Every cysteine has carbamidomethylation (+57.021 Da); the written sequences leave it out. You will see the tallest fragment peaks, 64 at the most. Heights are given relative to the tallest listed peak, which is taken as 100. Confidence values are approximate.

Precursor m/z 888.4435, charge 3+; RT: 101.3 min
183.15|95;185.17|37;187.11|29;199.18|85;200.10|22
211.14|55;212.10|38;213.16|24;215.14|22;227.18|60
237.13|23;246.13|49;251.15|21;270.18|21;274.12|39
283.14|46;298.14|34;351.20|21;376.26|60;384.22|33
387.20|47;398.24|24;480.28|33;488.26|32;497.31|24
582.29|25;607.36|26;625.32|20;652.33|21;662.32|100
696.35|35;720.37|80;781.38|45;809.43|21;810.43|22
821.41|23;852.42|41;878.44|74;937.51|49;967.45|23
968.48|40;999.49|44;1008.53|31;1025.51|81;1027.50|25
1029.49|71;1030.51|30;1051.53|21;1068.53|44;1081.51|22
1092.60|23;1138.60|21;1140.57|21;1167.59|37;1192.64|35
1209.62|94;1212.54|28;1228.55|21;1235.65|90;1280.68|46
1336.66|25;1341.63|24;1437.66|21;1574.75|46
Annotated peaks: b2 200.10 | b7 652.33 | b8 781.38 | y8 852.42 | b9 967.45 | y9 999.49 | y11 1209.62 | b12 1228.55 | b13 1341.63 | b14-NH3 1437.66
Putative peptide: QAPGQGLEWM(ox)GGIIPIFGTANYAQK
Reliability: 90%
Intensity explained: 14% | Neutral mass: 2662.309 Da | Order not shown by the fragments: Q1-A2, P3-L7, M10-G12, P15-I16, G18-K25

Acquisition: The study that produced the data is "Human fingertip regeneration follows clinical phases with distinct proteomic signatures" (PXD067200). Species: Homo sapiens. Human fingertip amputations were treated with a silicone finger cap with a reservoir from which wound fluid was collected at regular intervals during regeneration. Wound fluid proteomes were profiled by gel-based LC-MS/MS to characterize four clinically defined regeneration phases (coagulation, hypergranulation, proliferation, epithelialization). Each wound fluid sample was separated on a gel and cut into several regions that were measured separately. Recorded for this sample: material: wound fluid; clinical group: fingertip amputation wound; treatment: silicone finger cap. Enzymatic digestion was performed using trypsin. Mass spectrometer: Q Exactive HF.